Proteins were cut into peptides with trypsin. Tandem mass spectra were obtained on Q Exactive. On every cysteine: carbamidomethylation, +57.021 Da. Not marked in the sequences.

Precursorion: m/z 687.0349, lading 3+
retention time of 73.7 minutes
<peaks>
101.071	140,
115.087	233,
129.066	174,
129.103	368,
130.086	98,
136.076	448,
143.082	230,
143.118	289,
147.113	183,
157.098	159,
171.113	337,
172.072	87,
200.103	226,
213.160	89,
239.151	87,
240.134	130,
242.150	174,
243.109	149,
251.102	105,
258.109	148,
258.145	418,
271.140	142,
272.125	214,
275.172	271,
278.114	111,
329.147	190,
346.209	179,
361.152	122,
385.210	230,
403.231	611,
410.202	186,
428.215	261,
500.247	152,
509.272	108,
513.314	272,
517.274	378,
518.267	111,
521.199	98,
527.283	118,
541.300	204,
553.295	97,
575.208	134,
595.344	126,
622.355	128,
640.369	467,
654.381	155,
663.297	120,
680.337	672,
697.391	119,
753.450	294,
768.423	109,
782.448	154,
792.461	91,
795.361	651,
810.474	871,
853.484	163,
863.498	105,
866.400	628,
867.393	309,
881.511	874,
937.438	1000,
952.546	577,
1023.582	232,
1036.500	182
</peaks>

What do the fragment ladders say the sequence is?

For the precursor at m/z 687.0349 in charge state 3+, the neutral mass is 2058.083 Da.

y ladder as read from the C-terminus, with water plus a proton (19.018) as the base:
y1 147.113: +128.095 = K
y2 275.172: +128.059 = Q
y3 346.209: +71.037 = A
y4 403.231: +57.022 = G
y5 517.274: +114.043 = N
y6 680.337: +163.063 = Y
y7 795.361: +115.024 = D
y8 866.400: +71.039 = A
y9 937.438: +71.038 = A
y10 1036.500: +99.062 = V
Delta mass, final y ion to intact peptide (MH+): 1022.59 = an unresolved gap

With a proton (1.007) as the starting point, the b ladder from the N-terminus reads:
b 157.098: +156.091 = tentatively R, or G + V, order unknown
b 428.215: +271.117 = tentatively D + R, order unknown
b 527.283: +99.068 = V
b 640.369: +113.086 = L/I
b 753.450: +113.081 = L/I
b 810.474: +57.024 = G
b 881.511: +71.037 = A
b 952.546: +71.035 = A
b 1023.582: +71.036 = A

Sequence with mass gaps: <156.091><271.117>VLLGAAAVAADYNGAQK. Mass does not tell L from I, so L stands for either.

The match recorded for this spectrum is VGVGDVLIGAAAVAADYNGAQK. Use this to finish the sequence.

VG weighs 156.090, for the gap of 156.091.
VGD weighs 271.117, for the gap of 271.117.
The peptide's calculated mass is 2058.075 Da.

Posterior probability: 0.99
Peak annotations: [(937.44, "y9"), (881.51, "b10"), (810.47, "b9"), (680.34, "y6"), (795.36, "y7"), (866.40, "y8"), (403.23, "y4"), (952.55, "b11"), (640.37, "b7"), (136.08, "immonium Y"), (258.15, "y2-NH3"), (517.27, "y5"), (129.10, "a2"), (171.11, "IG internal"), (753.45, "b8"), (143.12, "IG-CO internal"), (275.17, "y2"), (428.22, "b5"), (115.09, "AA-CO internal"), (1023.58, "b12"), (143.08, "AA internal"), (385.21, "GDVL internal"), (200.10, "AQ internal"), (272.13, "VGD internal"), (329.15, "GVGD internal"), (410.20, "b5-H2O"), (147.11, "y1"), (1036.50, "y10"), (346.21, "y3"), (129.07, "GA internal"), (242.15, "IGA internal"), (157.10, "b2"), (500.25, "y5-NH3"), (243.11, "NGA internal"), (258.11, "AAD internal"), (271.14, "GAAA internal"), (101.07, "immonium Q"), (622.36, "b7-H2O"), (527.28, "b6"), (278.11, "YN internal"), (509.27, "b6-H2O"), (863.50, "b10-H2O"), (130.09, "y1-NH3"), (792.46, "b9-H2O"), (213.16, "VL internal"), (172.07, "NG internal")]